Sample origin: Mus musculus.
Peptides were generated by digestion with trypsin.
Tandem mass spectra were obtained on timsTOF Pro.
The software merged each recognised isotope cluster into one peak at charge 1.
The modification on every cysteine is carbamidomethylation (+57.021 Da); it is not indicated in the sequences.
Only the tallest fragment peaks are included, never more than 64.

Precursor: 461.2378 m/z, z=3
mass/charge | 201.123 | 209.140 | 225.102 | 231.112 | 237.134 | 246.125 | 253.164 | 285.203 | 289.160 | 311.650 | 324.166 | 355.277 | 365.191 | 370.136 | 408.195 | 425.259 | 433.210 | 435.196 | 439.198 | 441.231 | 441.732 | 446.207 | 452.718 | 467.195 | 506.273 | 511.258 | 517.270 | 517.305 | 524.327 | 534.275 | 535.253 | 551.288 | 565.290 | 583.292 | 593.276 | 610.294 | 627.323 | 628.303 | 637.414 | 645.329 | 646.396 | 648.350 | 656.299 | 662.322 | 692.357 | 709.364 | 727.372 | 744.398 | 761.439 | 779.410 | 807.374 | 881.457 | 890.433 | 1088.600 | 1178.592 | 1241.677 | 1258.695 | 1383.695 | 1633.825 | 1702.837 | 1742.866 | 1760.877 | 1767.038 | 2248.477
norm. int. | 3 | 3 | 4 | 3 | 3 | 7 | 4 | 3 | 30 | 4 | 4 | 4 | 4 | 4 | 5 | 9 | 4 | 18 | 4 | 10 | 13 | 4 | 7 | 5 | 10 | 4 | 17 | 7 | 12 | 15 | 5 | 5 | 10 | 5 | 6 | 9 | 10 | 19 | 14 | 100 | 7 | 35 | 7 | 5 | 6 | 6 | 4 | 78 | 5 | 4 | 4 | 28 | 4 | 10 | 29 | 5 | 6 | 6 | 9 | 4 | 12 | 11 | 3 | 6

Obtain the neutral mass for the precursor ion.
From (m/z − 1.00728) × 3 we get 1380.692 Da.

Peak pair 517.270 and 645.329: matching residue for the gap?
The difference is 128.059, which corresponds to glutamine (Q), residue mass 128.059.

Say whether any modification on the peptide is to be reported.
No reportable modification.

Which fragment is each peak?
209.140 [internal VH-CO], 237.134 [internal VH], 289.160 [y2], 324.166 [internal SVH], 365.191 [internal HVQ], 441.231 [y7++], 517.270 [y4], 534.275 [y9++], 627.323 [y5-H2O], 628.303 [y5-NH3], 645.329 [y5], 727.372 [y6-NH3], 744.398 [y6], 881.457 [y7], 1178.592 [y10-NH3]

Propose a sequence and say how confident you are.
- WQSVHVQIDNR | very high, 99%